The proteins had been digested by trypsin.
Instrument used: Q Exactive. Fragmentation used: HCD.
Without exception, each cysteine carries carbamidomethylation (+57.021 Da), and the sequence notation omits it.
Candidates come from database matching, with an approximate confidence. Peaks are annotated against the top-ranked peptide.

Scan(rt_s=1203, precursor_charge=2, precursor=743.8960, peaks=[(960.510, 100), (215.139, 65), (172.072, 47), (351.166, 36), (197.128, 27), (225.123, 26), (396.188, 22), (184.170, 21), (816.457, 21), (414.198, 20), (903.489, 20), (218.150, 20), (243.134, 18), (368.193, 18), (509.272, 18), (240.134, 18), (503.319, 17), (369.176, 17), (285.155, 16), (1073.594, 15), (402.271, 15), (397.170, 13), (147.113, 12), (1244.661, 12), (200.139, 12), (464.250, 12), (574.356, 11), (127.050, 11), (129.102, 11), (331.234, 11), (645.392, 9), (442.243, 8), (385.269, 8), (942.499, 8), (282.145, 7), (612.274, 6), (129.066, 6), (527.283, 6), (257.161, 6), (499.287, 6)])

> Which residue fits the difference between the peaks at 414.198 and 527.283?
Gap of 113.085 observed, consistent with residue mass 113.084 for leucine or isoleucine (L/I).

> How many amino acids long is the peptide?
The peptide has 16 residues.

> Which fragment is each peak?
147.113	y1
218.150	y2
331.234	y3
402.271	y4
503.319	y5
574.356	y6
645.392	y7
816.457	y9
903.489	y10
960.510	y11
1073.594	y12
1244.661	y14
243.134	b2
414.198	b4
527.283	b5
129.102	y1-H2O
200.139	y2-H2O
942.499	y11-H2O
225.123	b2-H2O
282.145	b3-H2O
396.188	b4-H2O
397.170	b4-NH3
509.272	b5-H2O
215.139	a2
499.287	a5
172.072	internal-GN
285.155	internal-IGN

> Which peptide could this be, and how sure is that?
1) EIGNIGSGNAATALAK 99%

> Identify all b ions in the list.
b2, b4 and b5.

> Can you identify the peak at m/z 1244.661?
m/z 1244.661 is assigned as y14, that is, the last 14 residues (GNIGSGNAATALAK), charge 1+.

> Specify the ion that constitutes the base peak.
At m/z 960.510 the ion is y11, which denotes the last 11 residues (GSGNAATALAK), charge 1+.